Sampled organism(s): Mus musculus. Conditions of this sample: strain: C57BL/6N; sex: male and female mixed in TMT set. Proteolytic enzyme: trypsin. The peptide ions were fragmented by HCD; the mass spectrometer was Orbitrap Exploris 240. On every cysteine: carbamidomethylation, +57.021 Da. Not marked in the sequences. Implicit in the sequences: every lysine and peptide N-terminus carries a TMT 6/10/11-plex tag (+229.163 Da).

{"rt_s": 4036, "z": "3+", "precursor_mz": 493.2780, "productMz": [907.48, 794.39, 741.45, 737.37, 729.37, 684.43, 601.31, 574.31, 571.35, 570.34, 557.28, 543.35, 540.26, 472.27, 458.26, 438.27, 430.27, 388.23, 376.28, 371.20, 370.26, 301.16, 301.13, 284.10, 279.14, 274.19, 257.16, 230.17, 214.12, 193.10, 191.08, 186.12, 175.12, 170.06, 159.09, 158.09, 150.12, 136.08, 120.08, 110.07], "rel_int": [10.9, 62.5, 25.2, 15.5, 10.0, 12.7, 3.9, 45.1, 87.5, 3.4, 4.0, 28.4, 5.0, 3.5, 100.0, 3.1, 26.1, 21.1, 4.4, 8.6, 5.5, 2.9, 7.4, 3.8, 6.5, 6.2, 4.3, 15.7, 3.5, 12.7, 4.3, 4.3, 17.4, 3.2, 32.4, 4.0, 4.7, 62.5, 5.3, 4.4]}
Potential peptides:
  PMILGYWNVR - 99%
Mods: only the fixed ones
Elemental formula: C67[13C]4H109N16[15N]O15S
Error: +0.5 ppm
From protein: Glutathione S-transferase Mu 1 (Gstm1, P10649)
Residues: 2-11
Organism: Mus musculus
Observed mass: 1476.812 Da
Order taken from the database: P1-M2
Assigned peaks:
m/z 458.26: b2
m/z 571.35: b3
m/z 136.08: imm Y
m/z 794.39: y6
m/z 574.31: y4
m/z 159.09: imm W
m/z 543.35: a3
m/z 430.27: a2
m/z 741.45: b5
m/z 388.23: y3
m/z 175.12: y1
m/z 230.17: tag ion
m/z 737.37: y5
m/z 684.43: b4
m/z 907.48: y7
m/z 371.20: y3-17
m/z 301.13: internal WN
m/z 279.14: y4-17^2
m/z 274.19: y2
m/z 186.12: internal NV-28
m/z 257.16: y2-17
m/z 158.09: y1-17
m/z 557.28: y4-17
m/z 214.12: internal NV